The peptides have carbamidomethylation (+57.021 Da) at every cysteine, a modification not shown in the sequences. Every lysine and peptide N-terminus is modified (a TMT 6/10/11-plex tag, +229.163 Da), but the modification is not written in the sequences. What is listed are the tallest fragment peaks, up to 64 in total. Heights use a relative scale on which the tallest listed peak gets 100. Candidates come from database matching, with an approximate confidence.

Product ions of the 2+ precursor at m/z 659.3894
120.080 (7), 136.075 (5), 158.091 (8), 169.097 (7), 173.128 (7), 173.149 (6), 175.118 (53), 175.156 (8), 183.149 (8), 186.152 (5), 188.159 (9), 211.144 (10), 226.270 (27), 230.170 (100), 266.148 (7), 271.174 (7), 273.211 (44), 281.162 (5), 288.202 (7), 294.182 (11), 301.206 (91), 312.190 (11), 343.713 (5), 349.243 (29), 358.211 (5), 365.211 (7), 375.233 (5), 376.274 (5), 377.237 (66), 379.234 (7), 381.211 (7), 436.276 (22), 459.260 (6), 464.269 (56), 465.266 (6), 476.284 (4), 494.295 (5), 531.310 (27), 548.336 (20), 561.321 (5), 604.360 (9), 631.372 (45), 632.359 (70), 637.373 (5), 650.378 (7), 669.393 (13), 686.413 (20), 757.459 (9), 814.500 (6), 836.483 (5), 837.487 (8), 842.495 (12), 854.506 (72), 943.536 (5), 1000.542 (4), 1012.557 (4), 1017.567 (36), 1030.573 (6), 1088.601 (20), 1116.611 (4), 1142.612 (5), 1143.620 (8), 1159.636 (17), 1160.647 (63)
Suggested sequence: AYPAPLTSIR
Match probability: 0.99
Monoisotopic mass: 1316.7655 Da; Mass error: -1.0 ppm; Matched intensity: 64%; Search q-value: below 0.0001; Protein: Zinc finger FYVE domain-containing protein 16 (ZFYVE16, Q7Z3T8); Precursor neutral mass: 1316.764 Da; Stretches of unproven order: P5-L6
Fragment ions: 175.118 is y_1 +R, 288.202 is y_2 +I, 375.233 is y_3 +S, 476.284 is y_4 +T, 686.413 is y_6 +PL, 343.713 is y_6^2, 757.459 is y_7 +A, 379.234 is y_7^2, 854.506 is y_8 +P, 1017.567 is y_9 +Y, 301.206 is b_1 +A, 464.269 is b_2 +Y, 561.321 is b_3 +P, 632.359 is b_4 +A, 842.495 is b_6 +PL, 943.536 is b_7 +T, 1030.573 is b_8 +S, 158.091 is y_1-NH3, 271.174 is y_2-NH3, 358.211 is y_3-NH3, 669.393 is y_6-NH3, 837.487 is y_8-NH3, 1000.542 is y_9-NH3, 1012.557 is b_8-H2O, 273.211 is a_1, 436.276 is a_2, 604.360 is a_4, 814.500 is a_6, 650.378 is precursor-H2O^2, 169.097 is int(PA), 183.149 is int(PL-CO), 211.144 is int(PL), 266.148 is int(PAP), 294.182 is int(PLT-H2O), 312.190 is int(PLT), 136.075 is imm Y, 230.170 is tag ion

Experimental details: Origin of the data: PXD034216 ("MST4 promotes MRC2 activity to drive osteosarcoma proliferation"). Derived from Homo sapiens. Conditions of this sample: strain: SaOS-2; material: osteosarcoma cells; tmt mix: MST4 overexpression and empty vector control, three replicates each. Enzyme used for proteolysis: trypsin. How were the spectra acquired? On Orbitrap Fusion, using HCD.